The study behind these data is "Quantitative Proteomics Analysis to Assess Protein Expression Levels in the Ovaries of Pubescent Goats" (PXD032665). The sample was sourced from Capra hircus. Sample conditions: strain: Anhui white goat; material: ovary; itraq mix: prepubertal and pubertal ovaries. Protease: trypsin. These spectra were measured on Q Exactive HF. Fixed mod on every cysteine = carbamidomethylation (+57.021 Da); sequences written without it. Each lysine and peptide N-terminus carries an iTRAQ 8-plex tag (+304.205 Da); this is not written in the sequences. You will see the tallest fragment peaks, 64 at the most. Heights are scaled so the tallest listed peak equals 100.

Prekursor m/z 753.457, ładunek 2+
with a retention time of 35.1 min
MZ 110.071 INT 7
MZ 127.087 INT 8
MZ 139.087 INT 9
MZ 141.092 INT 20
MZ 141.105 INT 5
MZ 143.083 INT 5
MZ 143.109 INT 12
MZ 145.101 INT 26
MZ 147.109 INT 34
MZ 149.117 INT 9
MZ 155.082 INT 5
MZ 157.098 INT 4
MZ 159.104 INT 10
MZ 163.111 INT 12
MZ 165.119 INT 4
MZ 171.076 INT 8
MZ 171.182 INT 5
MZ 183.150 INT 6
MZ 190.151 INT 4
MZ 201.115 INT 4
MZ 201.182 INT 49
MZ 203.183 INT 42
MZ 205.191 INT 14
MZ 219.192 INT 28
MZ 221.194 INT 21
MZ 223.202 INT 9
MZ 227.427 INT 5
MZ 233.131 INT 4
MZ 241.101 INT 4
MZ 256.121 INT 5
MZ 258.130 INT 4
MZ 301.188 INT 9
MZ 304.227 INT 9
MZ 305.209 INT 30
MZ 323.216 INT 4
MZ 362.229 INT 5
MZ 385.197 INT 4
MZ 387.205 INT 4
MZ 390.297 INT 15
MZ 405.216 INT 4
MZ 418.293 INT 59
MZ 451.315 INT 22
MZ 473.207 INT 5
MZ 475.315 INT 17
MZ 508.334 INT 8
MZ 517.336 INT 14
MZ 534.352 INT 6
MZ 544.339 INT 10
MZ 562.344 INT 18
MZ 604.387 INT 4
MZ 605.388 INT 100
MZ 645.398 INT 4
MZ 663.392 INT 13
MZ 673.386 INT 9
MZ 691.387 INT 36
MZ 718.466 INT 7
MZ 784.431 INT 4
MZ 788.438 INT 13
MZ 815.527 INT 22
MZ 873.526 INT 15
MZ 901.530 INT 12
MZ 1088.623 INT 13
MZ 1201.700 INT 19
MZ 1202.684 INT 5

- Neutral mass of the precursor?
  (m/z − 1.00728) × 2 = 1504.899 Da.

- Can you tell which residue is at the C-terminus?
  Residue: lysine (K).

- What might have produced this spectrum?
  IGSEPLPGK
Reliability: very strong, 99%
Close rivals: nothing close

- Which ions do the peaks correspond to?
  m/z 451.315: y1 +K
m/z 508.334: y2 +G
m/z 605.388: y3 +P
m/z 718.466: y4 +L
m/z 815.527: y5 +P
m/z 1088.623: y8 +GSE
m/z 418.293: b1 +I
m/z 475.315: b2 +G
m/z 562.344: b3 +S
m/z 691.387: b4 +E
m/z 788.438: b5 +P
m/z 901.530: b6 +L
m/z 544.339: b3-18
m/z 673.386: b4-18
m/z 390.297: a1
m/z 534.352: a3
m/z 663.392: a4
m/z 873.526: a6
m/z 127.087: internal-PG-28
m/z 155.082: internal-PG
m/z 305.209: tag ion